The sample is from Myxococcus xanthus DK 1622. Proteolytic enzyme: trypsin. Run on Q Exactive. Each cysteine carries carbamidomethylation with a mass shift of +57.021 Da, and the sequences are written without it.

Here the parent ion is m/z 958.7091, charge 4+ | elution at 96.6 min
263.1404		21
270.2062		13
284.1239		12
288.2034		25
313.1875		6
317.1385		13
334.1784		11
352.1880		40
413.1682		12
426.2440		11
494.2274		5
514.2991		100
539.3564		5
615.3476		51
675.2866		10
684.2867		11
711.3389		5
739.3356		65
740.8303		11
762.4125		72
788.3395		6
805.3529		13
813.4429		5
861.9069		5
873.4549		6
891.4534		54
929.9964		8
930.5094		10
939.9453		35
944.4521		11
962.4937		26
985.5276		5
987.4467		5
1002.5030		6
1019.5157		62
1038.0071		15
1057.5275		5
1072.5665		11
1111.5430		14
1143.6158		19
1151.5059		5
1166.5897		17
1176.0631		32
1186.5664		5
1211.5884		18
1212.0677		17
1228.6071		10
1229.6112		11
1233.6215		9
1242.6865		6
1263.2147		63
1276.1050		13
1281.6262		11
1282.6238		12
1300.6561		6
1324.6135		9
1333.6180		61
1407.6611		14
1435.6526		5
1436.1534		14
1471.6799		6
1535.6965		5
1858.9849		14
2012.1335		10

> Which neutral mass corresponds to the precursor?
3830.807 Da, the result of (m/z minus 1.00728) times 4.

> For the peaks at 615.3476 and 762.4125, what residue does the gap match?
Peak-to-peak difference 147.0649; matches phenylalanine (F), residue mass 147.0684.

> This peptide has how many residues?
33 residues.

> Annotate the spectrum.
- internal PGE, 284.12
- y2, 288.20
- b2, 317.14
- internal PGEE, 413.17
- b4-NH3, 494.23
- y4, 514.30
- y5, 615.35
- b12-H2O^2+, 675.29
- b12^2+, 684.29
- a6, 711.34
- b6, 739.34
- b13^2+, 740.83
- y6, 762.41
- b14^2+, 805.35
- b15^2+, 861.91
- y7-H2O, 873.45
- y7, 891.45
- b16^2+, 939.95
- y8, 962.49
- y9-NH3, 1002.50
- y9, 1019.52
- b18^2+, 1038.01
- b19^2+, 1111.54
- b10, 1151.51
- y10, 1166.59
- b20^2+, 1176.06
- b21^2+, 1211.59
- b22^2+, 1276.11
- y11, 1281.63
- y11 isotope, 1282.62
- b23-H2O^2+, 1324.61
- b23^2+, 1333.62
- b25^2+, 1435.65
- b25^2+ isotope, 1436.15
- b27^2+, 1535.70

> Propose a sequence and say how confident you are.
RCPPPMPGEESELEIRPVFEAEDFGAEFTPELR
Confidence: near certain, 99%

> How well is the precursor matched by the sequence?
The error is +4.0 ppm relative to the theoretical m/z of 958.7053.

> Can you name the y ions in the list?
y2, y4, y5, y6, y7, y8, y9, y10 and y11.

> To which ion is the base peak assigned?
That peak, m/z 514.2991, is y4: the last 4 residues (PELR), charge 1+.

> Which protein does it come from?
DGPF domain protein (MXAN_6510, Q1CY90), residues 96 to 128.